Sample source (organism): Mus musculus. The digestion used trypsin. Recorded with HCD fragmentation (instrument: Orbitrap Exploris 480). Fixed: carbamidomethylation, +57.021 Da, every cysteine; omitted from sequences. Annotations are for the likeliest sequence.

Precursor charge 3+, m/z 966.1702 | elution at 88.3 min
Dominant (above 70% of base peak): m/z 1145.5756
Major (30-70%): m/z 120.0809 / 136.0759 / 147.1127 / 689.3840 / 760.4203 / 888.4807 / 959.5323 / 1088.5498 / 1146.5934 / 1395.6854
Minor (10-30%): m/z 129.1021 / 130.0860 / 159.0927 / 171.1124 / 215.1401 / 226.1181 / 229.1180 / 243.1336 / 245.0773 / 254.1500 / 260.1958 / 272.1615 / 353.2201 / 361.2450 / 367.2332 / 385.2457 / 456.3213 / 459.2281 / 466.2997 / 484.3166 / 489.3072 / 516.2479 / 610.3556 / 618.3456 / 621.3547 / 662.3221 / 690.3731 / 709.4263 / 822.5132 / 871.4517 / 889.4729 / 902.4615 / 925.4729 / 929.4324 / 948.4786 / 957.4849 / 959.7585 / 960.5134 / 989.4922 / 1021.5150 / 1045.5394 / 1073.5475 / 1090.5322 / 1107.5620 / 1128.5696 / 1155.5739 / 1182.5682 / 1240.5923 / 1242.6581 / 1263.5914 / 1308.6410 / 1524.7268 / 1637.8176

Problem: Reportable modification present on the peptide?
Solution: No modifications to list.

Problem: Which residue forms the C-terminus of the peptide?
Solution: Lysine, symbol K.

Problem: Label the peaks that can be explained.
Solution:
y1 147.1127
y2 260.1958
y3 361.2450
y4 489.3072
y5 618.3456
y6 689.3840
y7 760.4203
y8 888.4807
y9 959.5323
y10 1088.5498
y11 1145.5756
y12 1308.6410
y13 1395.6854
y14 1524.7268
y15 1637.8176
b2 171.1124
b3 272.1615
b4 385.2457
b5 484.3166
y1-H2O 129.1021
y1-NH3 130.0860
y8-NH3 871.4517
y11-NH3 1128.5696
b3-H2O 254.1500
b4-H2O 367.2332
b5-H2O 466.2997
b7-H2O 610.3556
b8-H2O 709.4263
b9-H2O 822.5132
b13-NH3 1242.6581
a5 456.3213
int. LT 215.1401
int. LE 243.1336
Imm-F 120.0809
Imm-Y 136.0759

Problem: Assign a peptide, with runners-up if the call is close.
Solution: GLTIVGSVIQGSFLESYGEAQAAEQTIK
Assignment confidence: very strong
Next best: n/a

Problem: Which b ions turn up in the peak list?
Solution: b2, b3, b4 and b5.

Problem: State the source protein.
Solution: Solute carrier family 12 member 4 (Slc12a4, Q9JIS8), residues 723 to 750.